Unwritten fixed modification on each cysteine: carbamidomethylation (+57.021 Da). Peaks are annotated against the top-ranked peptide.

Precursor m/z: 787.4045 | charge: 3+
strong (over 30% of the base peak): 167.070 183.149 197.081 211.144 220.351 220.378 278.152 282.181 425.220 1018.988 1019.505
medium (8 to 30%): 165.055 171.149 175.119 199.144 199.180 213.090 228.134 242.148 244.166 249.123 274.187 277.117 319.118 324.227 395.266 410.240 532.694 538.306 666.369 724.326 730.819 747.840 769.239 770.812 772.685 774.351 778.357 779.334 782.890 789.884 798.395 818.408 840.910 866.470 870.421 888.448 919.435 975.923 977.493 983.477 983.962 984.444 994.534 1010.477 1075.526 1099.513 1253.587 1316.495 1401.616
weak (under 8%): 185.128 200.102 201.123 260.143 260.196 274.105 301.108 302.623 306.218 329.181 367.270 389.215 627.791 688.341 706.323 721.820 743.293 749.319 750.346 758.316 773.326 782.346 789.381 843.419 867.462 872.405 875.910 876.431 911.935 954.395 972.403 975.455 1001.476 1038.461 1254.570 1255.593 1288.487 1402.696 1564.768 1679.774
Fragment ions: y2 +MK 278.152; y3 +F 425.220; y4 +L 538.306; y5 +Q 666.369; y7 +TV 866.470; y8 +Q 994.534; y14 1679.774; y15^2 +A 875.910; y16^2 +S 919.435; y17^2 +Q 983.477; y18^2 +A 1018.988; y19^2 +L 1075.526; b2 +LP 211.144; b3 +L 324.227; b4 +A 395.266; b8 818.408; b12 1253.587; y2-H2O 260.143; y18-NH3^2 1010.477; b3-H2O 306.218; a2 183.149; a4 367.270; int. PLA 282.181; int. TNL 329.181; int. QLF 389.215; int. PLAQ 410.240
Proposed peptides:
#1 LPLAQSADYGTNLQTVQLFMK + a sodium ion in place of a proton (+21.982 Da) (site open), probability 90%

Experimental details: Peptides were generated by digestion with trypsin. Fragmentation: HCD; instrument: Q Exactive HF.